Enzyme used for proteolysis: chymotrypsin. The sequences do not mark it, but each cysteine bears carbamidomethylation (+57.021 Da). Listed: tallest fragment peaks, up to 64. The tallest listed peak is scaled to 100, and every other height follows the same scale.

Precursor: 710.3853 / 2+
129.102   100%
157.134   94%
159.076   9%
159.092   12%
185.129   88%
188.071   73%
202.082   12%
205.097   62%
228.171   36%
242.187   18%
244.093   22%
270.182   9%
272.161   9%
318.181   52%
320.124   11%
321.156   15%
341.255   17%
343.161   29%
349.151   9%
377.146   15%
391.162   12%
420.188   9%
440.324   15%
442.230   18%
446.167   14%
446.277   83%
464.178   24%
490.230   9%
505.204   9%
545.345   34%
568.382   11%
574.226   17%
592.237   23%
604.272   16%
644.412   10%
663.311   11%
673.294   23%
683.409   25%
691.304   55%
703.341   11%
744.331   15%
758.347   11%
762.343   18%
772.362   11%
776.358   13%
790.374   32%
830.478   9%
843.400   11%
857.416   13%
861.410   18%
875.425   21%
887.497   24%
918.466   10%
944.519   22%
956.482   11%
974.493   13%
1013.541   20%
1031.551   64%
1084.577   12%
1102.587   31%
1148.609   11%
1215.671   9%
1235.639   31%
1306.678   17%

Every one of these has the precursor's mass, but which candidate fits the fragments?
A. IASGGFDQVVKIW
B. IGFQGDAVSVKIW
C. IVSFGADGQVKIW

It's A: IASGGFDQVVKIW. Ion types: b and y; matched: 16 for A, 9 for B and 9 for C.

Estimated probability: 99%
What each peak is:
a2	157.13
b2	185.13
y3	446.28
y1	205.10
y2	318.18
int. VK	228.17
y4	545.35
y11	1235.64
b11	1102.59
int. DQV	343.16
y7	887.50
int. DQ	244.09
b9	875.43
int. DQVV	442.23
int. KI	242.19
int. VKI	341.26
y12	1306.68
int. VVKI	440.32
int. GGFD	377.15
b8	776.36
b10	974.49
b9-18	857.42
b11-18	1084.58
int. SGG	202.08
int. FDQ	391.16
imm(W)	159.09
int. GFD	320.12
y10	1148.61
b8-18	758.35
b10-18	956.48
y5	644.41
int. FDQV	490.23
int. SGGF	349.15
int. AS	159.08
b12	1215.67
b3	272.16